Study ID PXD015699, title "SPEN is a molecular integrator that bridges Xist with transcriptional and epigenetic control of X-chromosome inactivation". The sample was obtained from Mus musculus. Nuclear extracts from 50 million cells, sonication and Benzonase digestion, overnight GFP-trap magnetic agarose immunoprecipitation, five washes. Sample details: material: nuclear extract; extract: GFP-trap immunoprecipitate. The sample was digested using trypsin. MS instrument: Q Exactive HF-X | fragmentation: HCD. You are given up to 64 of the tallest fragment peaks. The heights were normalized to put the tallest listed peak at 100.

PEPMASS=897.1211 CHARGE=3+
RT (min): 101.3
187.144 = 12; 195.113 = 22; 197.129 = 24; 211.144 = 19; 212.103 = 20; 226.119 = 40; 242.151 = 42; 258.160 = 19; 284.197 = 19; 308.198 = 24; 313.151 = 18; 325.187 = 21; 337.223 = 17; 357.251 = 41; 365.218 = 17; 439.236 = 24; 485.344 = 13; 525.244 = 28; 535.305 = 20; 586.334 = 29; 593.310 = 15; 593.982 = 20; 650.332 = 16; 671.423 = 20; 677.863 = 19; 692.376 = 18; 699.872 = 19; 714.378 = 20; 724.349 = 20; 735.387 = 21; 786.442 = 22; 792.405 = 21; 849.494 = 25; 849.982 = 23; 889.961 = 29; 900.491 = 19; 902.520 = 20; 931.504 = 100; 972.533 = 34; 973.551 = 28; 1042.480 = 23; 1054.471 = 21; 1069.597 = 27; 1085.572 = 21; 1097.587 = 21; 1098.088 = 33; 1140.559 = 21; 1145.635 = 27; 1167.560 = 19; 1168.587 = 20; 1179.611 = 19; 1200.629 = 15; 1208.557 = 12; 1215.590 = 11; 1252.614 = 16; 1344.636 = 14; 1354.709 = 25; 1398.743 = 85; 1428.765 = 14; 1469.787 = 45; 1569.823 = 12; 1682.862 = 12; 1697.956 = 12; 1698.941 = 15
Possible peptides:
* GILQYDMWNVAPTDLWDWKPLK (near certain)
PTMs: none | Molecular formula: C128H185N29O33S | Calculated monoisotopic mass: 2688.3410 Da | Explained intensity: 24% | Cleavages seen: 11 of 21 | Residues whose order the peaks leave open: G1-L3, Q4-W8, N9-V10, P12-T13, D14-L15, L21-K22
Peak labels:
187.144 = 12 = ?; 195.113 = 22 = ?; 197.129 = 24 = ?; 211.144 = 19 = ?; 212.103 = 20 = ?; 226.119 = 40 = ?; 242.151 = 42 = ?; 258.160 = 19 = ?; 284.197 = 19 = b3; 308.198 = 24 = ?; 313.151 = 18 = ?; 325.187 = 21 = ?; 337.223 = 17 = ?; 357.251 = 41 = y3; 365.218 = 17 = ?; 439.236 = 24 = ?; 485.344 = 13 = y4; 525.244 = 28 = ?; 535.305 = 20 = ?; 586.334 = 29 = ?; 593.310 = 15 = ?; 593.982 = 20 = ?; 650.332 = 16 = ?; 671.423 = 20 = y5; 677.863 = 19 = ?; 692.376 = 18 = ?; 699.872 = 19 = y11++; 714.378 = 20 = ?; 724.349 = 20 = ?; 735.387 = 21 = y12++; 786.442 = 22 = y6; 792.405 = 21 = ?; 849.494 = 25 = ?; 849.982 = 23 = ?; 889.961 = 29 = ?; 900.491 = 19 = ?; 902.520 = 20 = ?; 931.504 = 100 = ?; 972.533 = 34 = y7; 973.551 = 28 = ?; 1042.480 = 23 = ?; 1054.471 = 21 = ?; 1069.597 = 27 = ?; 1085.572 = 21 = ?; 1097.587 = 21 = ?; 1098.088 = 33 = ?; 1140.559 = 21 = ?; 1145.635 = 27 = ?; 1167.560 = 19 = ?; 1168.587 = 20 = ?; 1179.611 = 19 = ?; 1200.629 = 15 = y9; 1208.557 = 12 = ?; 1215.590 = 11 = b20++; 1252.614 = 16 = ?; 1344.636 = 14 = ?; 1354.709 = 25 = ?; 1398.743 = 85 = y11; 1428.765 = 14 = ?; 1469.787 = 45 = y12; 1569.823 = 12 = ?; 1682.862 = 12 = y14; 1697.956 = 12 = ?; 1698.941 = 15 = ?